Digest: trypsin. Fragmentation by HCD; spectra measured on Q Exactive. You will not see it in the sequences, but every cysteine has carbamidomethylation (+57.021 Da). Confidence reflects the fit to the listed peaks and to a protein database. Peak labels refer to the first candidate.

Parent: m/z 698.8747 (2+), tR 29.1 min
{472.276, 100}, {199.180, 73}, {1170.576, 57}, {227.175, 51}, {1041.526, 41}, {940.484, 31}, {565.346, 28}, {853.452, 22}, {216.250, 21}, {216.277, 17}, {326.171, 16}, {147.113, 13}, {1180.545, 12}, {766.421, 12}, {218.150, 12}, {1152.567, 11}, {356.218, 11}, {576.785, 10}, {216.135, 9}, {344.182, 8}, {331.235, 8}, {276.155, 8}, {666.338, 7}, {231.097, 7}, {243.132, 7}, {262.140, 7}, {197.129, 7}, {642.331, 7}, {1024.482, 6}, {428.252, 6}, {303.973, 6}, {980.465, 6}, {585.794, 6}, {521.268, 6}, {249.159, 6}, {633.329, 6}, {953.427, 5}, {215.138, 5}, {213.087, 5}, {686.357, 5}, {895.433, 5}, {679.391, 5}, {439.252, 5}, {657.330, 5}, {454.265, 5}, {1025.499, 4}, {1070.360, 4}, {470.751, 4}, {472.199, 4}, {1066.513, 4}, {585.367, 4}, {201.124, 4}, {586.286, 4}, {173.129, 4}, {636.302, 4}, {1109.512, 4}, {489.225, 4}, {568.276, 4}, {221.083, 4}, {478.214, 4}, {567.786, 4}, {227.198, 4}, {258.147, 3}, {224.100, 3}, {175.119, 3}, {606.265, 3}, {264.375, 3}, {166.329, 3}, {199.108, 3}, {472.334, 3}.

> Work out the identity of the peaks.
147.113 [y1] | 199.180 [a2] | 201.124 [y2-NH3] | 213.087 [int(ET-H2O)] | 215.138 [int(LE-CO)] | 218.150 [y2] | 227.175 [b2] | 231.097 [int(ET)] | 243.132 [int(LE)] | 326.171 [int(LET-H2O)] | 331.235 [y3] | 344.182 [int(LET)] | 356.218 [b3] | 439.252 [b4-H2O] | 470.751 [y9++] | 521.268 [y10++] | 565.346 [y5] | 576.785 [y11-H2O++] | 585.794 [y11++] | 633.329 [y12-H2O++] | 642.331 [y12++] | 679.391 [y6] | 766.421 [y7] | 853.452 [y8] | 940.484 [y9] | 1041.526 [y10] | 1066.513 [b10] | 1152.567 [y11-H2O] | 1170.576 [y11]

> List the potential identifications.
#1 ILETSSSNPHLAK (0.99)